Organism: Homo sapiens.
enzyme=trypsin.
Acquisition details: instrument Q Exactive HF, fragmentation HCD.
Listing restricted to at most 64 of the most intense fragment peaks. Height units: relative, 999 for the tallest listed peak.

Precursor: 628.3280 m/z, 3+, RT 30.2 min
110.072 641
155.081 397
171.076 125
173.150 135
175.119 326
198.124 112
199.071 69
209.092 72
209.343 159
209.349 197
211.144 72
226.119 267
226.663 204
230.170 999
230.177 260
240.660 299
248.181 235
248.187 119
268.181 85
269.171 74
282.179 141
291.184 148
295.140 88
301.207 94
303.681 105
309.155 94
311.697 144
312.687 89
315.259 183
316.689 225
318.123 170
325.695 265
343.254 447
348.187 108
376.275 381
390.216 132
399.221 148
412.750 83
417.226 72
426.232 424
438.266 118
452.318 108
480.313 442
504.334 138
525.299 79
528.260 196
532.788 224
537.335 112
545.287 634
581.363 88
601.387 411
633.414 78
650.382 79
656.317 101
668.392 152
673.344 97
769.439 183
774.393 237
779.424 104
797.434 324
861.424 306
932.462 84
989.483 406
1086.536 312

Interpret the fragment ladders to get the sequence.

The precursor is at m/z 628.3280, its charge is 3+, and its neutral mass is 1881.962 Da.

y ions read from the C-terminal end; the starting point is water plus a proton (19.018):
y1 175.119: +156.101 = R
y 545.287: +370.168 = a gap, not read here
y 673.344: +128.057 = Q
y 774.393: +101.049 = T
y 861.424: +87.031 = S
y 932.462: +71.038 = A
y 989.483: +57.021 = G
y 1086.536: +97.053 = P
From the end of the y ladder to the whole peptide (MH+): 796.43 = a gap, not read here

Reading the b ions from the N-terminus, with a proton (1.007) as the start:
b1 343.254: +342.247 = L/I with the terminal +229.16
b2 480.313: +137.059 = H
b3 581.363: +101.050 = T
b4 668.392: +87.029 = S
b5 797.434: +129.042 = E

What the steps support is [TMT6plex]-LHTSEPGASTQ{370.168}R; they leave the rest open. L = Leu or Ile.

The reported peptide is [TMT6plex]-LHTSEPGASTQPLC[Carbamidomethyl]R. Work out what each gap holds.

Gap 370.168 -> PLC[Carbamidomethyl] (370.167)
Its calculated mass is 1881.957 Da, and the precursor gives 1881.962.

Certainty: 0.99
Ion assignments: H immonium 110.072, internal PG 155.081, y1 175.119, internal QP-CO 198.124, internal PL 211.144, internal QP 226.119, cleaved tag 230.170, b2^2 240.660, b3-H2O^2 282.179, b3^2 291.184, a1 315.259, y2-NH3 318.123, b4-H2O^2 325.695, b1 343.254, b5-H2O^2 390.216, b5^2 399.221, a2 452.318, b2 480.313, y4-NH3 528.260, y4 545.287, b3 581.363, b4-H2O 650.382, y5-NH3 656.317, b4 668.392, y5 673.344, a5 769.439, y6 774.393, b5-H2O 779.424, b5 797.434, y7 861.424, y8 932.462, y9 989.483, y10 1086.536